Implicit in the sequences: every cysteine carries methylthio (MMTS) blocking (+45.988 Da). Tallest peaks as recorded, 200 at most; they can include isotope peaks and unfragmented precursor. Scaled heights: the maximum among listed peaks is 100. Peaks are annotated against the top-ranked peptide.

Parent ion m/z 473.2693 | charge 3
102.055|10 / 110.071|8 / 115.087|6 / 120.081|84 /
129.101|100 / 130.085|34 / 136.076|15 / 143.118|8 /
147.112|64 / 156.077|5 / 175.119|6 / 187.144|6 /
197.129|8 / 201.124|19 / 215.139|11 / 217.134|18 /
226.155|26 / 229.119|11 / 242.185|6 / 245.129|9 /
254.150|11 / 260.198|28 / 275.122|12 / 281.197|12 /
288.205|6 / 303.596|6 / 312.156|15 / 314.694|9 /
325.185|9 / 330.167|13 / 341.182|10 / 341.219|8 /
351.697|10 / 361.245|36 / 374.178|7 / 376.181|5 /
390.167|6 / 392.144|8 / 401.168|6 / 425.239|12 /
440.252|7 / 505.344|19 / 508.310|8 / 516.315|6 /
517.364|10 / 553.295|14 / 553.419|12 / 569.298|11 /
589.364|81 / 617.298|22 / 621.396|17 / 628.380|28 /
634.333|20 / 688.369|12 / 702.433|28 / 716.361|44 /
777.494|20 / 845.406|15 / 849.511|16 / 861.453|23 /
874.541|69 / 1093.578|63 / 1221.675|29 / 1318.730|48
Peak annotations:
mz,ion
147.112,y1
260.198,y2
361.245,y3
589.364,y5
702.433,y6
849.511,y7
1093.578,y9
1221.675,y10
1318.730,y11
197.129,b2
440.252,b4
569.298,b5
716.361,b6
129.101,y1-H2O
130.085,y1-NH3
242.185,y2-H2O
688.369,a6
187.144,int. LT-CO
201.124,int. ID-CO
215.139,int. LT
226.155,int. PK
229.119,int. ID
312.156,int. DLT-H2O
330.167,int. DLT
341.182,int. PKD
392.144,int. DEF
617.298,int. PKDEF
102.055,imm(E)
120.081,imm(F)
Candidate: VPKDEFIDLTIK (confidence 0.99)
Elemental formula: C66H108N14O20; Calculated mass: 1416.7864 Da; Share of listed intensity explained: 65%; Residues whose order the peaks leave open: D8-L9

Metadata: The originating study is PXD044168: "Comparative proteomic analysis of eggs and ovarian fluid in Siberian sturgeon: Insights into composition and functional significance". Biological source: Acipenser baerii. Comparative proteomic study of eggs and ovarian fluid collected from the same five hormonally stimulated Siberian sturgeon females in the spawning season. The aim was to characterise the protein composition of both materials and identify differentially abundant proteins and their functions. The sample was digested using trypsin. Acquisition instrument: Orbitrap Exploris 480.